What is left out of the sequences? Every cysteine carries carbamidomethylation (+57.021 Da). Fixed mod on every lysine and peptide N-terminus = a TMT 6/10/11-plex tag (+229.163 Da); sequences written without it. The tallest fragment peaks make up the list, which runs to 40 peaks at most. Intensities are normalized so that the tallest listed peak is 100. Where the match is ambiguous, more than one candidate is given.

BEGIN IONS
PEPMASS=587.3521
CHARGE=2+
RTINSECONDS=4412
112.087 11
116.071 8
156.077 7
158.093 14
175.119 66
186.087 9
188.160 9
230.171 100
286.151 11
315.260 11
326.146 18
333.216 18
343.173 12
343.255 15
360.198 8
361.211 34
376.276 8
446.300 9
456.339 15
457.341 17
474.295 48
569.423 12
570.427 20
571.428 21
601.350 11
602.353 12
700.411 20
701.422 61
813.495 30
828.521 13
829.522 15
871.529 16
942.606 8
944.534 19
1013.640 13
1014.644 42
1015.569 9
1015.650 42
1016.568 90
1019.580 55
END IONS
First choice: MLINLGQR (99%)
PTMs: only the fixed ones; Formula: C48[13C]4H93N14[15N]O13S
Ion assignments:
R-NH3 immonium	112.087
y1-NH3	158.093
y1	175.119
whole tag	230.171
y2-NH3	286.151
a1	333.216
y3-NH3	343.173
y3	360.198
b1	361.211
a2	446.300
b2	474.295
y6	700.411
b4	701.422
y7	813.495
b6	871.529

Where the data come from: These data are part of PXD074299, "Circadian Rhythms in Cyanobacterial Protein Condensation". Derived from Synechococcus elongatus PCC 7942 = FACHB-805. Sample conditions: strain: PCC 7942; time: dusk; extract: insoluble pellet fraction. Digestion was done with trypsin. Spectra were recorded on Orbitrap Fusion Lumos using HCD fragmentation.